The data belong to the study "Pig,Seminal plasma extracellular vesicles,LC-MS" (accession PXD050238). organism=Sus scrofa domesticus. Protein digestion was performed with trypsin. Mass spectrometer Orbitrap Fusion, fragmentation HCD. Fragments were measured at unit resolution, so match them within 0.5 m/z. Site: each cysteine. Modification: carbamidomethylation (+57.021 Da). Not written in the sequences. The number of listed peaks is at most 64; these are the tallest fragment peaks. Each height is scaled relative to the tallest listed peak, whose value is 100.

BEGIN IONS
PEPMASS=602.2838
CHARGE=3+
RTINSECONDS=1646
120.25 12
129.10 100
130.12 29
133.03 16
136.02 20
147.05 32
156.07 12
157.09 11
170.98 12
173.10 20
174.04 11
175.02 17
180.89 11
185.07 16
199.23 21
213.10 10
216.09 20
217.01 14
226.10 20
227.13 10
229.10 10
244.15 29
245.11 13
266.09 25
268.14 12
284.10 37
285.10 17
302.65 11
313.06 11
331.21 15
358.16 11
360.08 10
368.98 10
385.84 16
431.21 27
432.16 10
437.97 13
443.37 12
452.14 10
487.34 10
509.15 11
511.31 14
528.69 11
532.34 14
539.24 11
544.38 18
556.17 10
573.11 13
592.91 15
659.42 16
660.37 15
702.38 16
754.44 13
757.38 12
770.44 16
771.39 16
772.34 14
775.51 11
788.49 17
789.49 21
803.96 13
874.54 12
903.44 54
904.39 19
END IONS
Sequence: SKDQNESLDEDLFHK
Probability: 0.99
Formula: C76H117N21O30
Theoretical neutral mass: 1803.8275 Da
Bond coverage: 11 of 14
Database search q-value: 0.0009
Peak annotations:
| m/z | ion |
|---|---|
| 129.10 | y1-H2O |
| 903.44 | y7 |
| 284.10 | y2 |
| 147.05 | y1 |
| 431.21 | y3 |
| 789.49 | b7 |
| 216.09 | b2 |
| 904.39 | y7 isotope |
| 544.38 | y4 |
| 788.49 | y6 |
| 659.42 | y5 |
| 771.39 | y6-NH3 or b7-H2O |
| 770.44 | y6-H2O |
| 702.38 | b6 |
| 331.21 | b3 |
| 120.25 | immonium F |
| 509.15 | y8^2+ or b9^2+ |
| 432.16 | y3 isotope |
| 452.14 | b8^2+ or y7^2+ |